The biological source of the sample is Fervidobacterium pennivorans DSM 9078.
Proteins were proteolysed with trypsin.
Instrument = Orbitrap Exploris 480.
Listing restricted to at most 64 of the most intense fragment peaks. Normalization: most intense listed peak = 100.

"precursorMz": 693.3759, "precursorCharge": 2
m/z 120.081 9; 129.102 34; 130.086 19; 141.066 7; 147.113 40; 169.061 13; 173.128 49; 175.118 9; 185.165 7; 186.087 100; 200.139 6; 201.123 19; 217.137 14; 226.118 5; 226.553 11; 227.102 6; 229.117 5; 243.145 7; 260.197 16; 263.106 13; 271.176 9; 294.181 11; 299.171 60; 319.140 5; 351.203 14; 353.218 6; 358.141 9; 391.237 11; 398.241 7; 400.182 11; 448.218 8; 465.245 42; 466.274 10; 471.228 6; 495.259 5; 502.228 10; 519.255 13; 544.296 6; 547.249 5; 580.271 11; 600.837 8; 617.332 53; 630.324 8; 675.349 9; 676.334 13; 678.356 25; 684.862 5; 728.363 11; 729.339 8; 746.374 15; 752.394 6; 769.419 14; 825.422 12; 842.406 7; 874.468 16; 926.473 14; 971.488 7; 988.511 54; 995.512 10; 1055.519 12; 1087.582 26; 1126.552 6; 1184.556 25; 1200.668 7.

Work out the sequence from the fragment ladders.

A neutral mass of 1384.737 Da follows from the precursor at m/z 693.3759 with charge 2+.

Start at 19.018 (water plus a proton) and follow the y series from the C-terminus:
y1 147.113: +128.095 = K
y2 260.197: +113.084 = L/I
y3 391.237: +131.040 = M
y5 617.332: +226.095 = tentatively E + P, order unknown
y6 746.374: +129.042 = E
y7 874.468: +128.094 = K
y8 988.511: +114.043 = N
y9 1087.582: +99.071 = V
y10 1200.668: +113.086 = L/I
Final y -> MH+: 185.08 = tentatively A + N, or G + Q, order unknown

b-ion ladder, read starting at the N-terminus, from a single proton (1.007):
b2 186.087: +185.080 = tentatively A + N, or G + Q, order unknown
b3 299.171: +113.084 = L/I
b4 398.241: +99.070 = V
b(n) 769.419: +371.178 = unidentified residues
b(n) 995.512: +226.093 = tentatively E + P, order unknown
b(n) 1126.552: +131.040 = M
How far from the last b ion to MH+ minus water? 241.18 = tentatively K + L/I, order unknown

That gives {185.080}LVNKE{226.093}MLK; these steps do not settle the rest. Leu and Ile weigh the same, so both are written L.

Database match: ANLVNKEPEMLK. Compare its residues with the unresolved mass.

The gap of 185.080 is AN, calculated 185.080.
The gap of 226.093 is PE, calculated 226.095.
Total: 1384.738 Da calculated, 1384.737 Da from the precursor.

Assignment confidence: confident, 99%
Interpreted peaks:
147.113  y1
260.197  y2
391.237  y3
617.332  y5
746.374  y6
874.468  y7
988.511  y8
1087.582  y9
544.296  y9 2+
1200.668  y10
600.837  y10 2+
186.087  b2
299.171  b3
398.241  b4
769.419  b7
995.512  b9
1126.552  b10
129.102  y1-H2O
130.086  y1-NH3
728.363  y6-H2O
971.488  y8-NH3
169.061  b2-NH3
495.259  b5-NH3
752.394  b7-NH3
271.176  a3
684.862  precursor-NH3 2+
227.102  internal EP
243.145  internal NK
358.141  internal PEM
471.228  internal PEML